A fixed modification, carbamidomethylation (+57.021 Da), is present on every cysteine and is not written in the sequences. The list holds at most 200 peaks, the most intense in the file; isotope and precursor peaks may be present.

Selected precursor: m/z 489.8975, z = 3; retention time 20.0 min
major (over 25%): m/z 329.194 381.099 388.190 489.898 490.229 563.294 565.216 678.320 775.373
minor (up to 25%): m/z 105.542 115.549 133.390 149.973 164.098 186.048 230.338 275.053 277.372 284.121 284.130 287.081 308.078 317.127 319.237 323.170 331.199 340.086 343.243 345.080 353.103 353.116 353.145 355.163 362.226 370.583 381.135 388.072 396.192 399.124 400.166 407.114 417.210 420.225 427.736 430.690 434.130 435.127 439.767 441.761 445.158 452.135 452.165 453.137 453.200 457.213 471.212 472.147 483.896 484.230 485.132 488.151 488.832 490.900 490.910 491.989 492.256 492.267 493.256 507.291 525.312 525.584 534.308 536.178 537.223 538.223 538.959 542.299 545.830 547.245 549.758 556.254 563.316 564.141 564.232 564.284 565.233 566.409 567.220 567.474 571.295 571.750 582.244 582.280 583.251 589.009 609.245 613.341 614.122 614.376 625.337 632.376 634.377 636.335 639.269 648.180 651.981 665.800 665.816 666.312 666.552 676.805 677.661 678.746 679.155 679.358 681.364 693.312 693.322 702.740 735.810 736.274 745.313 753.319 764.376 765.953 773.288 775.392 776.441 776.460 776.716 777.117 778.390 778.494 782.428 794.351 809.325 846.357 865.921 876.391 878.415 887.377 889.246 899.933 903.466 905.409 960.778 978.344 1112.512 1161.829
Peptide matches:
1) HY(ph)ALKPDAYPGR | 0.99
Mods: phosphorylation on Y2
Formula: C64H95N18O20P
Calculated mass: 1466.6708 Da
Bond coverage: 9 of 11
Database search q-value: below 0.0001
Source protein: Homeobox protein Hox-C9 (HOXC9, P31274)
Protein positions: 115-126
Measured neutral mass: 1466.671 Da
Order not fixed by the main ion series: P10-R12
Peak labels: 329.19 y_3, 492.26 y_4, 563.29 y_5, 678.32 y_6, 775.37 y_7, 388.19 y_7++, 903.47 y_8, 665.82 y_11++, 381.10 b_2, 452.14 b_3, 565.22 b_4, 693.31 b_5, 453.20 b_7++, 887.38 b_7-H2O, 353.10 a_2, 537.22 a_4, 483.90 prec-H2O+++, 489.90 prec+++, 556.25 int. Y(ph)ALK, 484.23 prec-H2O+++ iso1, 490.23 prec+++ iso1, 493.26 y_4 iso1, 666.31 y_11++ iso1

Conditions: Sample from Homo sapiens. Experimental condition: strain: HEK293T; material: cell lysate; extract: TiO2 phosphopeptide enrichment. Protease used: trypsin.